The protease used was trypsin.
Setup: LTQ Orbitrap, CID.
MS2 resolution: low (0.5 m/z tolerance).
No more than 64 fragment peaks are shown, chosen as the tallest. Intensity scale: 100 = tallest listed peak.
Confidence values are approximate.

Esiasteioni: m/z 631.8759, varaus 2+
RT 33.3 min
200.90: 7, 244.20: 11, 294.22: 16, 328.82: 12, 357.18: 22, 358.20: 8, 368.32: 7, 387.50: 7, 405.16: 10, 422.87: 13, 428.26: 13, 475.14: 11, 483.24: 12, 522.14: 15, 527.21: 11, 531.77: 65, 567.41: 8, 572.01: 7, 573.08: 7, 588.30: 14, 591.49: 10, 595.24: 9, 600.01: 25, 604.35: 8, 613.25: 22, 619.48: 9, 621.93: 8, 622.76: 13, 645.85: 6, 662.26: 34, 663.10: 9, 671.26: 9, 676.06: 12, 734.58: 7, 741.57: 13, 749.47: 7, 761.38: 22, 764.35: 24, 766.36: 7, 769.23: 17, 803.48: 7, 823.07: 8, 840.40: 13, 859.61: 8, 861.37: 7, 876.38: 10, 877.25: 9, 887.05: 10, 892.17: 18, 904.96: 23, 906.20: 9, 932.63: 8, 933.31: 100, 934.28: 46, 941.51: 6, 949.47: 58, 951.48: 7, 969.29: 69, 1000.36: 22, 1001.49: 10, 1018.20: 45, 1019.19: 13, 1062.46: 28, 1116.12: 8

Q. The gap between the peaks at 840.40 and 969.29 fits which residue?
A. Between the peaks lies a gap of 128.89, matching glutamate (E), for which the residue mass is 129.04.

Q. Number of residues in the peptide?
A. A total of 11 residues.

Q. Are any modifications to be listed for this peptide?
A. No.

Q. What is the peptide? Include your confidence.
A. SLIGKEIVEFK, probability 99%

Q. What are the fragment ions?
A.
y2+ +FK: 294.22
y3+ +E: 422.87
y4+ +V: 522.14
y6+ +EI: 764.35
y7+ +K: 892.17
y8+ +G: 949.47
y8++: 475.14
y9+ +I: 1062.46
y9++: 531.77
y10++ +L: 588.30
b2+ +SL: 200.90
b8+: 840.40
b9+ +E: 969.29
y3-H2O+: 405.16
b9-H2O+: 951.48
a9+: 941.51
p-H2O++: 622.76

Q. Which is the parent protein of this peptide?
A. Alkyl hydroperoxide reductase C (C8U37_1081, A0A2T5IKS8), residues 2 to 12.

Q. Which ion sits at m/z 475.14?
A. At m/z 475.14: y8++, corresponding to the last 8 residues (GKEIVEFK), charge 2+.

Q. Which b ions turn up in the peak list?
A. b2, b8 and b9.

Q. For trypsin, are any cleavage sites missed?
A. 1, C-terminal to K5.